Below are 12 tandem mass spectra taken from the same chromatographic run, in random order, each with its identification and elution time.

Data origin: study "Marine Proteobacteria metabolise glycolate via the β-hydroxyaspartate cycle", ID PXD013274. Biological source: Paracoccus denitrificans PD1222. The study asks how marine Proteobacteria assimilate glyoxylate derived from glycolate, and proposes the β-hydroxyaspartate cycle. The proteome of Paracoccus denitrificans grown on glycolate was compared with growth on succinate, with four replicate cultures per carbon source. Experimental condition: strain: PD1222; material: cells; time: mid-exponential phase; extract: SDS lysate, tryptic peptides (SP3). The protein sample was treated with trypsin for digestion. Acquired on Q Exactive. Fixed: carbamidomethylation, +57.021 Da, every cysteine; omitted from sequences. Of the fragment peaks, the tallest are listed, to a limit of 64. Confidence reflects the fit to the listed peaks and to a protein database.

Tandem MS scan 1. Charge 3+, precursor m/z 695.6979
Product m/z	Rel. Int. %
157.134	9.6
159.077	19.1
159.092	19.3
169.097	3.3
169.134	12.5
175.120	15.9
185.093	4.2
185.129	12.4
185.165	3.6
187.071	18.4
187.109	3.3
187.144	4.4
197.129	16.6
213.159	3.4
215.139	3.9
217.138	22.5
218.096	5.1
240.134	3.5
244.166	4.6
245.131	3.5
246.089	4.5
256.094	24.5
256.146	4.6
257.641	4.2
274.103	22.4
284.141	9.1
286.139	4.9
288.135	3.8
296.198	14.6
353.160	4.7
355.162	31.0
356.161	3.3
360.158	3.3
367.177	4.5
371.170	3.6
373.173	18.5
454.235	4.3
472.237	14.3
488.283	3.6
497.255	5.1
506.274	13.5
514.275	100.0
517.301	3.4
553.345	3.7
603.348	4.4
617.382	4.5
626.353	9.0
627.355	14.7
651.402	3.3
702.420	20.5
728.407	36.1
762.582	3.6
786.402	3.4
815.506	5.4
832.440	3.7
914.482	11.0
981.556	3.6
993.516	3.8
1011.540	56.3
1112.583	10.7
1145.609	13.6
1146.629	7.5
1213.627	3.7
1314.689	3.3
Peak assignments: [(159.077, "a_2"), (159.092, "W immonium"), (169.097, "internal SV-H2O"), (175.120, "y_1"), (185.165, "internal VI-CO"), (187.071, "b_2"), (187.109, "internal SV"), (187.144, "internal TI-CO"), (197.129, "internal TI-H2O"), (213.159, "internal VI"), (215.139, "internal TI"), (256.094, "b_3-H2O"), (256.146, "internal PW-CO"), (257.641, "y_4++"), (274.103, "b_3"), (284.141, "internal PW"), (288.135, "internal WT"), (355.162, "b_4-H2O"), (373.173, "b_4"), (454.235, "b_5-H2O"), (472.237, "b_5"), (497.255, "y_4-NH3"), (506.274, "y_8++"), (514.275, "y_4"), (627.355, "y_5"), (728.407, "y_6"), (914.482, "y_7"), (993.516, "y_8-H2O"), (1011.540, "y_8"), (1112.583, "y_9"), (1213.627, "y_10"), (1314.689, "y_11")]
Peptide call: DASVVIWTTTPWTIPQNR
P(correct): 99%
Also possible: none
Retention time: 111.5 min

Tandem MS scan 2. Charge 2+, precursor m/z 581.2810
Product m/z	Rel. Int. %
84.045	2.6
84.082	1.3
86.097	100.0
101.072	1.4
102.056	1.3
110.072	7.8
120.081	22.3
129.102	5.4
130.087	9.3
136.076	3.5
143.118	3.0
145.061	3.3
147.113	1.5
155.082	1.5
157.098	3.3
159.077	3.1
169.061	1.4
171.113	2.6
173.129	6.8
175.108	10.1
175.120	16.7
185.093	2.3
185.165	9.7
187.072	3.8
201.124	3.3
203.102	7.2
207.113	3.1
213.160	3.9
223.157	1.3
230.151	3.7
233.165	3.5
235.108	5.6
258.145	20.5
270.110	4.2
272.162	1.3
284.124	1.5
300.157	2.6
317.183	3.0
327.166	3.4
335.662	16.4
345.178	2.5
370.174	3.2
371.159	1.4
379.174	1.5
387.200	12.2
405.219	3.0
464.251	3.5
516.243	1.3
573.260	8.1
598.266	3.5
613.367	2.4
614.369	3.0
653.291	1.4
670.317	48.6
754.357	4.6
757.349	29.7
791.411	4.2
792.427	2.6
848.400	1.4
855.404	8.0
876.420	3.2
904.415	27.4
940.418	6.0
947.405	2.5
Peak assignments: [(84.045, "E-H2O immonium"), (86.097, "L/I immonium"), (102.056, "E immonium"), (120.081, "F immonium"), (143.118, "internal GI-CO"), (145.061, "b_2"), (155.082, "internal PG"), (157.098, "internal SP-CO"), (159.077, "internal GE-CO"), (169.061, "internal GE-H2O"), (171.113, "internal GI"), (175.120, "y_1"), (185.093, "internal SP"), (187.072, "internal GE"), (207.113, "internal FS-CO"), (230.151, "a_3"), (235.108, "internal FS"), (258.145, "b_3"), (284.124, "internal PGE"), (335.662, "y_6++"), (370.174, "y_3-NH3"), (371.159, "internal SPGE"), (379.174, "y_7++"), (387.200, "y_3"), (405.219, "b_4"), (516.243, "y_4"), (573.260, "y_5"), (653.291, "y_6-NH3"), (670.317, "y_6"), (757.349, "y_7"), (904.415, "y_8")]
Peptide call: SGIFSPGEPDR
P(correct): 99%
Also possible: none
Retention time: 40.9 min

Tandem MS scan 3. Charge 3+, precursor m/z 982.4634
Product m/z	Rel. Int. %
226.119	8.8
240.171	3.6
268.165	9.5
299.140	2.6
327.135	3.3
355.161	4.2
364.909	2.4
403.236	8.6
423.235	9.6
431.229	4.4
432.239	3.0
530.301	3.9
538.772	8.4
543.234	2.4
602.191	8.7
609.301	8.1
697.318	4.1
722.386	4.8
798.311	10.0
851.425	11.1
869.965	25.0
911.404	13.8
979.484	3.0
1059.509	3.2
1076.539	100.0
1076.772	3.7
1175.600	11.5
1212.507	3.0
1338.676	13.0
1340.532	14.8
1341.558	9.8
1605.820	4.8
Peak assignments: [(226.119, "internal QP"), (268.165, "internal PGL"), (299.140, "a_2"), (327.135, "b_2"), (355.161, "internal EQP"), (423.235, "y_3"), (431.229, "internal PGLY"), (530.301, "internal PGLYV"), (538.772, "y_9++"), (602.191, "b_4"), (609.301, "y_5"), (722.386, "y_6"), (798.311, "b_6"), (851.425, "y_7"), (911.404, "b_7"), (979.484, "y_8"), (1059.509, "y_9-NH3"), (1076.539, "y_9"), (1175.600, "y_10"), (1212.507, "b_10"), (1338.676, "y_11"), (1340.532, "b_11"), (1605.820, "y_14")]
Peptide call: YYCDPVLGDEQPGLYVPQEIADTFR
P(correct): 99%
Also possible: none
Retention time: 121.4 min

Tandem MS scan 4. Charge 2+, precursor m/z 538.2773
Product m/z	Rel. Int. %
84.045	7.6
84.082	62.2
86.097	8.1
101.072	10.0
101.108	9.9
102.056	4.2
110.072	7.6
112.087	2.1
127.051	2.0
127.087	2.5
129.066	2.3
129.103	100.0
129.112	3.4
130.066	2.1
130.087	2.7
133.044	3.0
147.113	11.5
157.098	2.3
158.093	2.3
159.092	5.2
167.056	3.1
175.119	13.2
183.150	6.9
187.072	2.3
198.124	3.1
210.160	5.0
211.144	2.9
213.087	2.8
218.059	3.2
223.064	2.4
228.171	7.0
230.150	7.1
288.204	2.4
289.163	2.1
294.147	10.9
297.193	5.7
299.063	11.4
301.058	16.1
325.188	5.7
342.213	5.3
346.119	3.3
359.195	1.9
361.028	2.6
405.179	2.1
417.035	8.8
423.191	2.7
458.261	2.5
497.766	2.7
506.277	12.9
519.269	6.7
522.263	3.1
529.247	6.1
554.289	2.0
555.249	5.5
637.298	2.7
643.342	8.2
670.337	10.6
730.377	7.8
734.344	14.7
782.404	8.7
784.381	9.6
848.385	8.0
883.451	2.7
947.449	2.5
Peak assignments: [(84.045, "E-H2O immonium"), (84.082, "K-NH3 immonium"), (101.108, "a_1"), (102.056, "E immonium"), (129.103, "y_1-H2O"), (130.087, "y_1-NH3"), (147.113, "y_1"), (210.160, "b_2-H2O"), (211.144, "b_2-NH3"), (228.171, "b_2"), (230.150, "y_2-CH4SO"), (294.147, "y_2"), (325.188, "b_3-NH3"), (342.213, "b_3"), (359.195, "y_3-CH4SO"), (405.179, "y_3-H2O"), (423.191, "y_3"), (458.261, "y_4-CH4SO"), (506.277, "prec-CH4SO++"), (522.263, "y_4"), (554.289, "b_5"), (637.298, "y_5"), (670.337, "y_6-CH4SO"), (734.344, "y_6"), (782.404, "b_7"), (784.381, "y_7-CH4SO"), (848.385, "y_7"), (883.451, "y_8-CH4SO"), (947.449, "y_8")]
Peptide call: KVNPDVEM(ox)K
P(correct): 99%
Also possible: none
Retention time: 16.3 min

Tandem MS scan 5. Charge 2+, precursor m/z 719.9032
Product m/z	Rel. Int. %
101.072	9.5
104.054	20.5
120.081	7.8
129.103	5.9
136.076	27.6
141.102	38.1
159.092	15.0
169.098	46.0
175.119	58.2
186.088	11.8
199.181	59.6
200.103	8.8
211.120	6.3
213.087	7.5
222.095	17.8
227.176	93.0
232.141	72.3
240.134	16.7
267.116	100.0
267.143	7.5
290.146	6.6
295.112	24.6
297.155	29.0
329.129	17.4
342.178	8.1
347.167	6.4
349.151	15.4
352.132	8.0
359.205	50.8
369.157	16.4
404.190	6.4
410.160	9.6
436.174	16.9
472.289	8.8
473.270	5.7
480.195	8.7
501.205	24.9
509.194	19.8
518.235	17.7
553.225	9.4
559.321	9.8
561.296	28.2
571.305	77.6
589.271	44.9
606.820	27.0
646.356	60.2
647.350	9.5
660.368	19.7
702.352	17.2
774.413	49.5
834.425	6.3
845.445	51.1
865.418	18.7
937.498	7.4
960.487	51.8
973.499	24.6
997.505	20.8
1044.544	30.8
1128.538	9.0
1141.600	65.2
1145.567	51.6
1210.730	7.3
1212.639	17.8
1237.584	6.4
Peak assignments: [(101.072, "Q immonium"), (175.119, "y_1"), (199.181, "a_2"), (227.176, "b_2"), (232.141, "y_2"), (240.134, "internal APA"), (297.155, "internal PAQ"), (347.167, "y_3"), (561.296, "y_5"), (571.305, "y_11++"), (606.820, "y_12++"), (660.368, "y_6"), (845.445, "y_8"), (973.499, "y_9"), (1044.544, "y_10"), (1141.600, "y_11"), (1212.639, "y_12")]
Peptide call: LLAPAQGQVTLDGR
P(correct): 99%
Also possible: none
Apparently also in the isolation window: MYGQWQSSLPSR [z=2] - b_2 295.112, b_3 352.132, y_3 359.205, y_4 472.289, b_4 480.195, y_5 559.321, y_6 646.356, y_7 774.413, y_8 960.487, y_10 1145.567
Retention time: 53.8 min

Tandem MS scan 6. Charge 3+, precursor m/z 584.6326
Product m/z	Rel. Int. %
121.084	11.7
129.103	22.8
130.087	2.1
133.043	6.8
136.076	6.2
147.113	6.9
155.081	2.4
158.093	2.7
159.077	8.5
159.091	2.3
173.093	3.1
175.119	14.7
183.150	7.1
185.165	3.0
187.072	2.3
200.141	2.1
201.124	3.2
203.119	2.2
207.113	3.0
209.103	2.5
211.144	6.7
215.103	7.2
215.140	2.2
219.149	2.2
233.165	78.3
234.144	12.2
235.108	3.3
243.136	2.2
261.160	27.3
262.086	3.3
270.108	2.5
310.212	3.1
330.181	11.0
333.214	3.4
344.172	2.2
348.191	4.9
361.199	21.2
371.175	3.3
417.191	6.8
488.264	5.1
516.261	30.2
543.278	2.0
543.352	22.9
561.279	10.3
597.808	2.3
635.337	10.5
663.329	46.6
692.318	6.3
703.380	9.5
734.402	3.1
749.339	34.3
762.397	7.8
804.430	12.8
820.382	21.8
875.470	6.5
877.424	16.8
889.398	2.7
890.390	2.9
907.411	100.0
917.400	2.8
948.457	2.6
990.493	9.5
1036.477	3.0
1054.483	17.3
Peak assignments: [(129.103, "y_1-H2O"), (130.087, "y_1-NH3"), (133.043, "C(cam) immonium"), (147.113, "y_1"), (215.140, "y_4-NH3++"), (234.144, "y_2"), (310.212, "internal PLV"), (333.214, "y_3"), (371.175, "internal CPL"), (417.191, "b_3"), (488.264, "a_4"), (516.261, "b_4"), (543.352, "y_5"), (635.337, "a_5"), (663.329, "b_5"), (703.380, "y_6"), (734.402, "a_6"), (762.397, "b_6"), (804.430, "y_7"), (875.470, "y_8"), (877.424, "b_7"), (948.457, "b_8"), (990.493, "y_9")]
Peptide call: REMVFVDATCPLVSK
P(correct): 99%
Also possible: none
Apparently also in the isolation window: IFSAGMAEWR [z=2] - y_1 175.119, b_2 261.160, b_3 348.191, y_2 361.199, y_4 561.279, y_5 692.318, y_6 749.339, y_7 820.382, y_8 907.411, y_9 1054.483
Retention time: 67.6 min

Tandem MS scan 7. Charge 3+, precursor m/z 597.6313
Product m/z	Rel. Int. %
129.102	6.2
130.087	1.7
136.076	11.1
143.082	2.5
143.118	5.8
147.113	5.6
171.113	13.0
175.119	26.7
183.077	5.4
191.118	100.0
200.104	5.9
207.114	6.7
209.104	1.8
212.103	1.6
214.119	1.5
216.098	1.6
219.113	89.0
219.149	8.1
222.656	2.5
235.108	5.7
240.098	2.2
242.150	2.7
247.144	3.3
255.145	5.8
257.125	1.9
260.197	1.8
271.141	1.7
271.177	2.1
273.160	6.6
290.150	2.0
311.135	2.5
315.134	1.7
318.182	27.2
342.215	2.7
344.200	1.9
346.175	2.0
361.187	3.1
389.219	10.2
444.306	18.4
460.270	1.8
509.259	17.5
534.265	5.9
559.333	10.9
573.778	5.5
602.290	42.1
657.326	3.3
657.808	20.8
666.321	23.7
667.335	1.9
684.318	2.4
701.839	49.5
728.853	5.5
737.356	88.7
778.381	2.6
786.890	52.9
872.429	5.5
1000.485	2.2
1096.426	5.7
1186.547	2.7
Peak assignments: [(143.082, "internal AA"), (143.118, "internal VA-CO"), (171.113, "internal VA"), (175.119, "y_1"), (191.118, "a_2"), (200.104, "internal AQ"), (216.098, "internal SQ"), (219.113, "b_2"), (219.149, "internal FV-CO"), (222.656, "y_3++"), (242.150, "internal VAA"), (247.144, "internal FV"), (257.125, "internal AQG"), (271.141, "internal AAQ"), (318.182, "b_3"), (389.219, "b_4"), (444.306, "y_3"), (509.259, "y_9++"), (559.333, "y_4"), (573.778, "y_10++"), (602.290, "y_11++"), (657.808, "y_12-NH3++"), (666.321, "y_12++"), (701.839, "y_13++"), (737.356, "y_14++"), (778.381, "y_15-NH3++"), (786.890, "y_15++"), (872.429, "y_7-NH3"), (1000.485, "y_9-NH3"), (1186.547, "y_11-NH3")]
Peptide call: AFVAAQGEGASQDDIRR
P(correct): 99%
Also possible: none
Retention time: 27.6 min

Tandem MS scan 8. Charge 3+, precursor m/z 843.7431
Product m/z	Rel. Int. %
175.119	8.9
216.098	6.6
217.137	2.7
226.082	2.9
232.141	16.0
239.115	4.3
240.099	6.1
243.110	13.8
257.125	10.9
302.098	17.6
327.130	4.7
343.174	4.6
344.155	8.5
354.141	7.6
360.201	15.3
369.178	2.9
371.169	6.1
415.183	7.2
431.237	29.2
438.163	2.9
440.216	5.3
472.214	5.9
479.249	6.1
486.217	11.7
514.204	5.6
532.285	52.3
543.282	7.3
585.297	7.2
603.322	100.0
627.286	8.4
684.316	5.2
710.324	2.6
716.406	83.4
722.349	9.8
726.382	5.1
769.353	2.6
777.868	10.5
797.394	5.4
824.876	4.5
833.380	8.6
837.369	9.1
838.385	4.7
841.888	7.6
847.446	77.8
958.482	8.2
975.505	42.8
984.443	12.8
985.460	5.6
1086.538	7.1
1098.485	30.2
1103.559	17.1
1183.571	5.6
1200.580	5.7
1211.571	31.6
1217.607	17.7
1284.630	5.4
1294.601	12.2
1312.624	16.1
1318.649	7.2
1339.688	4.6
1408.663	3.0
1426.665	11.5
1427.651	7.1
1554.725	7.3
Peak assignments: [(175.119, "y_1"), (216.098, "internal TN"), (232.141, "y_2"), (243.110, "internal NQ"), (257.125, "internal QQ"), (302.098, "b_3"), (343.174, "y_3-NH3"), (344.155, "internal TNQ"), (360.201, "y_3"), (371.169, "internal NQQ"), (415.183, "b_4"), (431.237, "y_4"), (472.214, "internal TNQQ"), (479.249, "y_9-H2O++"), (486.217, "b_5"), (514.204, "internal HDFN"), (532.285, "y_5"), (543.282, "y_10-H2O++"), (603.322, "y_6"), (716.406, "y_7"), (722.349, "b_7"), (769.353, "b_14-NH3++"), (777.868, "b_14++"), (833.380, "b_15-NH3++"), (837.369, "b_8"), (841.888, "b_15++"), (847.446, "y_8"), (958.482, "y_9-NH3"), (975.505, "y_9"), (984.443, "b_9"), (1086.538, "y_10-NH3"), (1098.485, "b_10"), (1103.559, "y_10"), (1183.571, "a_11"), (1200.580, "y_11-NH3"), (1211.571, "b_11"), (1217.607, "y_11"), (1284.630, "a_12"), (1294.601, "b_12-H2O"), (1312.624, "b_12"), (1318.649, "y_12"), (1408.663, "b_13-H2O"), (1426.665, "b_13"), (1554.725, "b_14")]
Peptide call: GDEIAVHDFNLTNQQMLATAQGR
P(correct): 99%
Also possible: none
Retention time: 77.1 min

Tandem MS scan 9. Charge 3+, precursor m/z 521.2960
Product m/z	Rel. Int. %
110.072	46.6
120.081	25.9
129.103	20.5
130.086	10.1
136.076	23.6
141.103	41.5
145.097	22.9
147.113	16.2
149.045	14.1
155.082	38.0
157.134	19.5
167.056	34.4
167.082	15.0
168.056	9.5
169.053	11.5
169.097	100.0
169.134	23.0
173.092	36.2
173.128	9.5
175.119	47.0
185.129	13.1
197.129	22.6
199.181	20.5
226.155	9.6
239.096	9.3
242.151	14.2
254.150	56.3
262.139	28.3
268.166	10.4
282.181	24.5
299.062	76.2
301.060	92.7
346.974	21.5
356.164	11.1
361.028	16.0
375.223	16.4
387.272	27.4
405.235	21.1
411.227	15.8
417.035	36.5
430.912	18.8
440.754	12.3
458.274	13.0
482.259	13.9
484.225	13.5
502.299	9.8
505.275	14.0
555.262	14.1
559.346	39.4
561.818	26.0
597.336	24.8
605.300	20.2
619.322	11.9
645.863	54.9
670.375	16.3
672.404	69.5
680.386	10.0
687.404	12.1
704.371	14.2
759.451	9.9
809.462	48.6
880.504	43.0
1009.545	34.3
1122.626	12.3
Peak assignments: [(110.072, "H immonium"), (145.097, "a_2"), (155.082, "b_2-H2O"), (173.092, "b_2"), (175.119, "y_1"), (254.150, "b_3-H2O"), (268.166, "internal VPA"), (282.181, "internal PAI"), (387.272, "y_3"), (405.235, "y_7++"), (411.227, "internal PAIE"), (430.912, "y_12+++"), (440.754, "y_8++"), (482.259, "internal PAIEA"), (502.299, "y_4"), (505.275, "y_9++"), (561.818, "y_10++"), (597.336, "y_11++"), (619.322, "internal PAIEAH"), (645.863, "y_12++"), (672.404, "y_6"), (809.462, "y_7"), (880.504, "y_8"), (1009.545, "y_9"), (1122.626, "y_10")]
Peptide call: ATVPAIEAHGLDIVR
P(correct): 99%
Also possible: none
Retention time: 68.4 min

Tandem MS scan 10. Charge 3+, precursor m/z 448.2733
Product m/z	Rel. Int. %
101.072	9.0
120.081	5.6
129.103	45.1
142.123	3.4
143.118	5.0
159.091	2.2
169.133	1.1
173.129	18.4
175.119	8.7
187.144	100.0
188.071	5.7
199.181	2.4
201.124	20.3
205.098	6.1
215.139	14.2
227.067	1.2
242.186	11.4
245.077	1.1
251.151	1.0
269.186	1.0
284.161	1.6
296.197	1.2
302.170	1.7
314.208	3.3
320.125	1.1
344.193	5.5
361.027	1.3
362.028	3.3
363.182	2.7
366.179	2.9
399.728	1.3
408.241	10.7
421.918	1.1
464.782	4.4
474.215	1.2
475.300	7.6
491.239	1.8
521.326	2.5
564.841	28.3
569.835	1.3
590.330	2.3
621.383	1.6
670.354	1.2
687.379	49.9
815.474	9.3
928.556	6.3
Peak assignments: [(173.129, "internal LS-CO"), (175.119, "y_1"), (187.144, "a_2"), (201.124, "internal LS"), (215.139, "b_2"), (242.186, "internal IK"), (284.161, "b_3-H2O"), (296.197, "internal LSI-H2O"), (302.170, "b_3"), (314.208, "internal LSI"), (344.193, "y_6++"), (399.728, "y_7-NH3++"), (408.241, "y_7++"), (464.782, "y_8++"), (475.300, "y_4"), (521.326, "y_9++"), (564.841, "y_10++"), (590.330, "y_5"), (621.383, "y_11++"), (670.354, "y_6-NH3"), (687.379, "y_6"), (815.474, "y_7"), (928.556, "y_8")]
Peptide call: TLSIIKPDATKR
P(correct): 99%
Also possible: none
Retention time: 28.6 min

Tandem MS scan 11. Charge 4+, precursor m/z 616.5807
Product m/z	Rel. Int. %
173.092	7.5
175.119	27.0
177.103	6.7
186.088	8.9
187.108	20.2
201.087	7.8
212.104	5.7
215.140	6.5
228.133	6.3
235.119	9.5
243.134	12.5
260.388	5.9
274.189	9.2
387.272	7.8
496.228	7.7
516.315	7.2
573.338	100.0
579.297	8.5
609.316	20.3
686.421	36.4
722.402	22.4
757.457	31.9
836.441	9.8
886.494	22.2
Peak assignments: [(173.092, "internal AT"), (175.119, "y_1"), (186.088, "internal NA"), (201.087, "internal AE"), (212.104, "internal PN"), (215.140, "internal EL-CO"), (228.133, "internal LN"), (235.119, "b_2"), (243.134, "internal EL"), (274.189, "y_2"), (387.272, "y_3"), (496.228, "b_4"), (516.315, "y_4"), (573.338, "y_5"), (609.316, "b_5"), (686.421, "y_6"), (722.402, "b_6"), (757.457, "y_7"), (836.441, "b_7"), (886.494, "y_8")]
Peptide call: HPNFLLNAGGATAAELEALGELVR
P(correct): 99%
Also possible: none
Retention time: 130.7 min

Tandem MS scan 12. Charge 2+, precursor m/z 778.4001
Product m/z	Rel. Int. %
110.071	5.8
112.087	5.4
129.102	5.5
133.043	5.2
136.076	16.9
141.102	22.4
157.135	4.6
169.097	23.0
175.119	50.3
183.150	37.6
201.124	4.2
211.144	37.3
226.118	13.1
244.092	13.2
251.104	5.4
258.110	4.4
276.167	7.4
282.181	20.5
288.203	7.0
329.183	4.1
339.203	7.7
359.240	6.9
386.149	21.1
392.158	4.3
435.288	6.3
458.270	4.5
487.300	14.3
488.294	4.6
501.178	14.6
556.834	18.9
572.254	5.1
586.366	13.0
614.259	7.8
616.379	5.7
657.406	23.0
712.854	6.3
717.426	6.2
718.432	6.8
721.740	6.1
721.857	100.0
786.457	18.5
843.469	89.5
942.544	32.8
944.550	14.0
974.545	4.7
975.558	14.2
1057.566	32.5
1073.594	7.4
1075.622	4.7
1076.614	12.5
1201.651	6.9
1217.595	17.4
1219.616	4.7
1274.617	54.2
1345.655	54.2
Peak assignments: [(112.087, "R-NH3 immonium"), (133.043, "C(cam) immonium"), (141.102, "internal PA-CO"), (169.097, "internal PA"), (175.119, "y_1"), (183.150, "a_2"), (211.144, "b_2"), (226.118, "internal PAG"), (258.110, "internal GEA"), (282.181, "b_3"), (288.203, "y_2"), (339.203, "b_4"), (359.240, "y_3"), (386.149, "internal PAGC"), (487.300, "y_4"), (501.178, "internal PAGCD"), (586.366, "y_5"), (614.259, "b_6"), (657.406, "y_6"), (712.854, "y_14-H2O++"), (721.857, "y_14++"), (843.469, "y_8"), (942.544, "y_9"), (1057.566, "y_10"), (1217.595, "y_11"), (1274.617, "y_12"), (1345.655, "y_13")]
Peptide call: LPAGCDVGEAVQALR
P(correct): 99%
Also possible: none
Retention time: 68.2 min